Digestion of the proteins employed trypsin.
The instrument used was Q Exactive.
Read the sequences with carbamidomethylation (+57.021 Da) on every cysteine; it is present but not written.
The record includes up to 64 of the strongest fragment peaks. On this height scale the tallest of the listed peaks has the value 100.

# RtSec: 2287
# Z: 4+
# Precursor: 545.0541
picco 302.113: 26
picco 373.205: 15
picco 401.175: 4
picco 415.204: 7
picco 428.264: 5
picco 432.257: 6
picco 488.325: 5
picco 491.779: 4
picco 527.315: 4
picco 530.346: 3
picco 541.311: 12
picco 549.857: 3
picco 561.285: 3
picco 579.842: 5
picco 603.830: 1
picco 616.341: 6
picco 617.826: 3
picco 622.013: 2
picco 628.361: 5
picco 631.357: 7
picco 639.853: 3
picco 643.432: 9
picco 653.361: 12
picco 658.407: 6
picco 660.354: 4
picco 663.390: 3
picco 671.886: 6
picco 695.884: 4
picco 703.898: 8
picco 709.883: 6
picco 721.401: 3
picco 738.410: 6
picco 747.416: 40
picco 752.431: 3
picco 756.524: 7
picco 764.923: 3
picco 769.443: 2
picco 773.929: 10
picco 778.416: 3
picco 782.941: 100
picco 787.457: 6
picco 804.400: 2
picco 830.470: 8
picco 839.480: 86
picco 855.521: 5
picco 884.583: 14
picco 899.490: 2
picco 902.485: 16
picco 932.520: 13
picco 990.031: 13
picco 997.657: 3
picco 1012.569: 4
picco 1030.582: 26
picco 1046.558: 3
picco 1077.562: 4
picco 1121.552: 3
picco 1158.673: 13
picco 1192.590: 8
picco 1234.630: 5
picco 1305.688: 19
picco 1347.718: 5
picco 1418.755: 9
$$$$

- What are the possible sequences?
  VVDWLASTFKKDEGIDLLK
Confidence: 99%

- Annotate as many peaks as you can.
  * 782.941 = y14++
* 839.480 = y15++
* 747.416 = y13++
* 1030.582 = y9
* 302.113 = int(DW)
* 902.485 = y8
* 1158.673 = y10
* 932.520 = y16++
* 990.031 = y17++
* 773.929 = y14-H2O++
* 830.470 = y15-H2O++
* 703.898 = y12++
* 787.457 = y7
* 738.410 = y13-H2O++
* 658.407 = y6
* 579.842 = y10++
* 1012.569 = y9-H2O
* 695.884 = b12++
* 660.354 = y17+++
* 622.013 = y16+++
* 769.443 = y7-H2O

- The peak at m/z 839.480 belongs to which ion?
  The annotation at m/z 839.480 is y15++, which stands for the last 15 residues (LASTFKKDEGIDLLK), charge 2+.